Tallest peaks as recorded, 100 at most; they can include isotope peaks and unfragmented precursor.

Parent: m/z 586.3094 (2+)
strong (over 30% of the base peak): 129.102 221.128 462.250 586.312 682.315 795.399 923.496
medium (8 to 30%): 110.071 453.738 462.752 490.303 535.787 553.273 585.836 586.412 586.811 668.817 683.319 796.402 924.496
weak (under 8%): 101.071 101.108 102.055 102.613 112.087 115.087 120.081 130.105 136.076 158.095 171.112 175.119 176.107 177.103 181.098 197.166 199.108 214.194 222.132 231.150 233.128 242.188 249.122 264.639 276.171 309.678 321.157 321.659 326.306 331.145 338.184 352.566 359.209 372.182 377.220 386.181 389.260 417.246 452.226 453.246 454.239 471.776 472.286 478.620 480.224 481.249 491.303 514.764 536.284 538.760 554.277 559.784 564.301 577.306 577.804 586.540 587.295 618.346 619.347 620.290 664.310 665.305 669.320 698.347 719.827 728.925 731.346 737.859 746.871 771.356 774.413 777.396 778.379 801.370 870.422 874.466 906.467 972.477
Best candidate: TFKIETNYR
ID confidence: very high
Modified residues: none
Elemental formula: C53H82N14O16
Calculated mass: 1170.6033 Da
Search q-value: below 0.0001
Source protein: DNA 3'-5' helicase (Amuc_0683, B2UPY5)
Position in protein: 298-306
Species: Akkermansia muciniphila
Order not shown by the fragments: none
Peak annotations:
K immonium	101.11
E immonium	102.06
R-NH3 immonium	112.09
F immonium	120.08
Y immonium	136.08
y1-NH3	158.10
y1	175.12
KI-CO internal	214.19
a2	221.13
a2+i	222.13
KI internal	242.19
b2	249.12
FK internal	276.17
y2-NH3	321.16
y2	338.18
b3-H2O	359.21
b3	377.22
y3	452.23
y7-H2O²⁺	453.25
y7-NH3²⁺	453.74
y7-NH3²⁺+i	454.24
y7²⁺	462.25
y7²⁺+i	462.75
b4-H2O	472.29
b4	490.30
b4+i	491.30
y8²⁺	535.79
y8²⁺+i	536.28
y4	553.27
y4+i	554.28
prec-H2O²⁺	577.31
prec-H2O²⁺+i	577.80
prec²⁺	586.31
prec²⁺+i	586.81
b5	619.35
y5-H2O	664.31
y5	682.32
y5+i	683.32
y6-H2O	777.40
y6-NH3	778.38
y6	795.40
y6+i	796.40
y7-NH3	906.47
y7	923.50
y7+i	924.50

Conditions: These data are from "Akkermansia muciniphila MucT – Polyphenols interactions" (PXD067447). Sample origin: Akkermansia muciniphila ATCC BAA-835. Recorded for this sample: strain: MucT (ATCC BAA-835); material: cells; medium: basal medium; treatment: vehicle control; time: 21 h. The enzyme used for digestion was trypsin. The spectra come from Orbitrap Exploris 480, and fragmentation was by HCD.